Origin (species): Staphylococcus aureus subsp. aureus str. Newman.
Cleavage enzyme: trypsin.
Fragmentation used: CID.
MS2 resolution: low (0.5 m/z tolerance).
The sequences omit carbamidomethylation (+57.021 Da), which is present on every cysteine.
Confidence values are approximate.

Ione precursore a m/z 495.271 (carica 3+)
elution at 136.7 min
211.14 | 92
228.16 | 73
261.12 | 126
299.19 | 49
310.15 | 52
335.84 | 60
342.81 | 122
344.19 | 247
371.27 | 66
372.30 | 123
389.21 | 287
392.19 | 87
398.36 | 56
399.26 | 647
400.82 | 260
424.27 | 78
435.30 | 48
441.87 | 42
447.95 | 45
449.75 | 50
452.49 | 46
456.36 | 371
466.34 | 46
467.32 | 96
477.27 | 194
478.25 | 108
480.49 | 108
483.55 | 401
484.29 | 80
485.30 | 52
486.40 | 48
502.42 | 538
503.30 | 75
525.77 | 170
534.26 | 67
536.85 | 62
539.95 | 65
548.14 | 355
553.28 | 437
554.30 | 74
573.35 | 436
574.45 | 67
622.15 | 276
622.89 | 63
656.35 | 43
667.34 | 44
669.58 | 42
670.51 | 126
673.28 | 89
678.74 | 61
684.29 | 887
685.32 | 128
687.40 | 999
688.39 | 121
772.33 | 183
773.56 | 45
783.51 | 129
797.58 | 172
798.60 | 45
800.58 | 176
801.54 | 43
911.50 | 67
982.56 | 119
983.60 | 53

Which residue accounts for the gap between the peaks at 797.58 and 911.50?
The peaks are 113.92 apart, matching asparagine (N) with residue mass 114.04.

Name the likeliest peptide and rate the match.
(+26.02)-LAVNEMLNAIQNK (confidence 85%) or anything else (confidence 15%)

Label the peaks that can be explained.
- b2, 211.14
- y2, 261.12
- b3, 310.15
- b6²⁺, 342.81
- y6²⁺, 344.19
- y3-H2O, 371.27
- y3, 389.21
- b7²⁺, 399.26
- y7²⁺, 400.82
- b4, 424.27
- b8²⁺, 456.36
- y8²⁺, 466.34
- y4-H2O, 484.29
- y4, 502.42
- y4+i, 503.30
- b10²⁺, 548.14
- b5, 553.28
- b5+i, 554.30
- y5, 573.35
- y5+i, 574.45
- b12²⁺, 669.58
- y12²⁺, 673.28
- b6, 684.29
- b6+i, 685.32
- y6, 687.40
- y6+i, 688.39
- b7, 797.58
- b7+i, 798.60
- y7, 800.58
- y7+i, 801.54
- b8, 911.50
- b9, 982.56
- b9+i, 983.60